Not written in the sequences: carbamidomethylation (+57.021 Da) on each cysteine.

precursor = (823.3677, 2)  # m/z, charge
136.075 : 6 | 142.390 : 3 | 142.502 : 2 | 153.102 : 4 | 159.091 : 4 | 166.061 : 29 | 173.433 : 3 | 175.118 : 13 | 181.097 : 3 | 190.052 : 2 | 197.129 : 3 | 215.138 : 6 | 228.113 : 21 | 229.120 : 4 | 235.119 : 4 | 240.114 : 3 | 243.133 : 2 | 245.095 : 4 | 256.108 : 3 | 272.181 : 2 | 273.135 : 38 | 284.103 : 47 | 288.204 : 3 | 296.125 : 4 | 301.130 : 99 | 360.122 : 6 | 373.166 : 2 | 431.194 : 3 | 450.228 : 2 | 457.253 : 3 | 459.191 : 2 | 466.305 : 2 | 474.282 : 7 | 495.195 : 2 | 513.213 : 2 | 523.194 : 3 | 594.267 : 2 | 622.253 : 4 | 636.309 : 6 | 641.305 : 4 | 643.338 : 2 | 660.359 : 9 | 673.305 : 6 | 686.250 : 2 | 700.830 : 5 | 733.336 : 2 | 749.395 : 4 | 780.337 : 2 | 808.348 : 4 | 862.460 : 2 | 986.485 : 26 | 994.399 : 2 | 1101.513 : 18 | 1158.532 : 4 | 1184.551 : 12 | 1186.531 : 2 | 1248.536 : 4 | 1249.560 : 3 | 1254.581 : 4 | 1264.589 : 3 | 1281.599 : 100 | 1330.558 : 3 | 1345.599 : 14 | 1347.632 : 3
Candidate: YHPM(ox)DYYWWLR (confident, 99%)
Modified residues: oxidation on M4
Error: +1.5 ppm
Bonds covered: 8 of 10
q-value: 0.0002
From protein: D-beta-hydroxybutyrate dehydrogenase, mitochondrial (Bdh1, Q80XN0)
Measured neutral mass: 1644.721 Da
Fragment ions: 136.075 [imm(Y)]; 159.091 [imm(W)]; 175.118 [y1]; 235.119 [int. HP]; 245.095 [int. PM(ox)]; 273.135 [a2]; 288.204 [y2]; 301.130 [b2]; 360.122 [int. PM(ox)D]; 373.166 [int. WW]; 457.253 [y3-NH3]; 474.282 [y3]; 513.213 [int. YYW]; 641.305 [y9-CH4SO^2]; 643.338 [y4-NH3]; 660.359 [y4]; 673.305 [y9^2]; 686.250 [int. PM(ox)DYY]; 986.485 [y6]; 1101.513 [y7]; 1184.551 [y8-CH4SO]; 1248.536 [y8]; 1281.599 [y9-CH4SO]; 1345.599 [y9]

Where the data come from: The sample was obtained from Mus musculus. Conditions of this sample: material: cerebral cortex; treatment: naive (no nerve injury); fraction: 5. Digest: trypsin. Instrument: Orbitrap Fusion; fragmentation: HCD.